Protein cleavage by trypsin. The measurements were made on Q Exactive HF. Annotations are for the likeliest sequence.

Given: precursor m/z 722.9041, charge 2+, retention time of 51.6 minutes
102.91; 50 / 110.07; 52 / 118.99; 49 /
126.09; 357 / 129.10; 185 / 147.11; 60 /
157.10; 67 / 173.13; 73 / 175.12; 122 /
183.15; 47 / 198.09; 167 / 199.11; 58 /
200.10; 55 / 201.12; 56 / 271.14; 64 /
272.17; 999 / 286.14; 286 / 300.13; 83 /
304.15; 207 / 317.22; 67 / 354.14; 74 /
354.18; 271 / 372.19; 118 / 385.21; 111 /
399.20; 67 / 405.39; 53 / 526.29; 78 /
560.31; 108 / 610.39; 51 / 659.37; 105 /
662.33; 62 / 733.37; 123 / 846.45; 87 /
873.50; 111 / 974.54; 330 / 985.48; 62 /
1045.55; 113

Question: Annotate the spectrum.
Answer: 147.11 -> y1 +K, 317.22 -> y2 +K(ac), 560.31 -> y4 +EN, 659.37 -> y5 +V, 873.50 -> y7 +TL, 974.54 -> y8 +T, 157.10 -> b2 +GV, 271.14 -> b3 +N, 372.19 -> b4 +T, 354.18 -> b4-H2O, 129.10 -> a2, 126.09 -> imm(K(ac)-NH3)

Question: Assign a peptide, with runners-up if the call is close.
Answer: GVNTVTTLVENK(ac)K, 99%

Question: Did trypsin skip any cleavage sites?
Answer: Missed cleavages: none.